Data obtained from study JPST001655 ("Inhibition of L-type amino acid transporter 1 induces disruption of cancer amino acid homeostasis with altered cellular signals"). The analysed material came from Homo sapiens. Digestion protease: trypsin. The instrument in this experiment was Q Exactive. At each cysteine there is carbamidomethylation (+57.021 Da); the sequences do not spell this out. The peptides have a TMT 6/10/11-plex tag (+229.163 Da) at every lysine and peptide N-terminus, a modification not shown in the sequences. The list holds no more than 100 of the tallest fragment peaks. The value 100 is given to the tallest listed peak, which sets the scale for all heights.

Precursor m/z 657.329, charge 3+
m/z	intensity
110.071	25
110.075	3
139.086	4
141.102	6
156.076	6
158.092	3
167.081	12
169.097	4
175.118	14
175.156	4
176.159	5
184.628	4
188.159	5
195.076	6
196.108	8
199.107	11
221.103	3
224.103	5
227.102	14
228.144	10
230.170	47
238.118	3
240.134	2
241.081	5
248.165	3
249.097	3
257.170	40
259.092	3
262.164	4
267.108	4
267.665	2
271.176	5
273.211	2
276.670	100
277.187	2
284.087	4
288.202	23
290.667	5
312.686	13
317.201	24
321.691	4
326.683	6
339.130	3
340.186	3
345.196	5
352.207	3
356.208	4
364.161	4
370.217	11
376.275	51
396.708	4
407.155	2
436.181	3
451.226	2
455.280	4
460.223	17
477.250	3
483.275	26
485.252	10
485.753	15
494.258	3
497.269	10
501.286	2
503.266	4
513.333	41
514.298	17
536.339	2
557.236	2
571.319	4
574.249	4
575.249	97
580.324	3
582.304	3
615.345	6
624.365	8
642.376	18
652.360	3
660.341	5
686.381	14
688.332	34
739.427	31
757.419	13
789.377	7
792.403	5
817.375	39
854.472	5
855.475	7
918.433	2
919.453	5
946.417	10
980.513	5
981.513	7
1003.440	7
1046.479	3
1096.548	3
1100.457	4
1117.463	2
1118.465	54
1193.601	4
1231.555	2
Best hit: DDDIEEGDLPEHK [0.99]
Elemental formula: C78[13C]8H134N18[15N]2O32; Calculated mass: 1968.9682 Da; Protein's organism: Homo sapiens; Observed mass: 1968.965 Da; Stretches of unproven order: none
Assignments:
* 110.07 = H immonium
* 199.11 = PE-CO internal
* 227.10 = PE internal
* 230.17 = tag ion
* 241.08 = EE-H2O internal
* 249.10 = EH-H2O internal
* 257.17 = y2²⁺
* 259.09 = EE internal
* 267.11 = EH internal
* 312.69 = y3-H2O²⁺
* 317.20 = a1
* 321.69 = y3²⁺
* 340.19 = LPE internal
* 345.20 = b1
* 364.16 = PEH internal
* 370.22 = y4²⁺
* 376.28 = y1
* 460.22 = b2
* 513.33 = y2
* 557.24 = b3-H2O
* 575.25 = b3
* 624.37 = y3-H2O
* 642.38 = y3
* 660.34 = a4
* 688.33 = b4
* 739.43 = y4
* 789.38 = a5
* 817.38 = b5
* 946.42 = b6
* 1003.44 = b7
* 1100.46 = b8-H2O
* 1118.47 = b8
* 1231.56 = b9